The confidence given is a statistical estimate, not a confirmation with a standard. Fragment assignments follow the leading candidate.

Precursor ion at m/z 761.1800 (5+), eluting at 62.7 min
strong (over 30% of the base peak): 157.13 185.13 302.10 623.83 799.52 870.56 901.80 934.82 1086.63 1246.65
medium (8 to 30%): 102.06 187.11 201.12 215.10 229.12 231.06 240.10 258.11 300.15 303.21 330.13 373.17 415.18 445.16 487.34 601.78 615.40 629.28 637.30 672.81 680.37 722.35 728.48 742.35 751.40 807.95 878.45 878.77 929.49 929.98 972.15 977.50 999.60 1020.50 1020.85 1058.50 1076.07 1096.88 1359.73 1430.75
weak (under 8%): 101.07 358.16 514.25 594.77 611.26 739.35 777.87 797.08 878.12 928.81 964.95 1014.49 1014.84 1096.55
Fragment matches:
303.21 y2
487.34 y4
615.40 y5
728.48 y6
799.52 y7
870.56 y8
999.60 y9
1086.63 y10
1246.65 y11
623.83 y11(2+)
1359.73 y12
680.37 y12(2+)
1430.75 y13
751.40 y14(2+)
807.95 y15(2+)
929.49 y18(2+)
1076.07 y21(2+)
797.08 y23(3+)
878.45 y25(3+)
1020.85 y29(3+)
1096.88 y31(3+)
185.13 b2
300.15 b3
415.18 b4
514.25 b5
629.28 b6
742.35 b7
611.26 b6-H2O
157.13 a2
187.11 internal DV-CO
201.12 internal DL-CO
215.10 internal DV
229.12 internal DL
231.06 internal DD
240.10 internal EQ-H2O
258.11 internal EQ
302.10 internal ADD
330.13 internal DDV
358.16 internal DLE
445.16 internal DDVD
101.07 imm Q
102.06 imm E
Candidate: LADDVDLEQVAN[Deamidated]ETHGHVGADLAALC[Carbamidomethyl]SEAALQAIRK, 0.40; LADDVDLEQVANETHGHVGADLAALC[Carbamidomethyl]SEAALQAIRK picked at isotope +1, 0.40; LADDVDLEQ[Deamidated]VANETHGHVGADLAALC[Carbamidomethyl]SEAALQAIRK, 0.10
Organism: Homo sapiens
Precursor neutral mass: 3800.864 Da

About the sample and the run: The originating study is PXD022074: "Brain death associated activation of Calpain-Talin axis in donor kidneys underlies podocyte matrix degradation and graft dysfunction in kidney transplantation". Taxon: Homo sapiens. The sample: run type: fraction series; material: kidney cortex biopsy, pooled; fraction: gel slice 08. Cleavage enzyme: trypsin. Acquisition instrument: Q Exactive HF.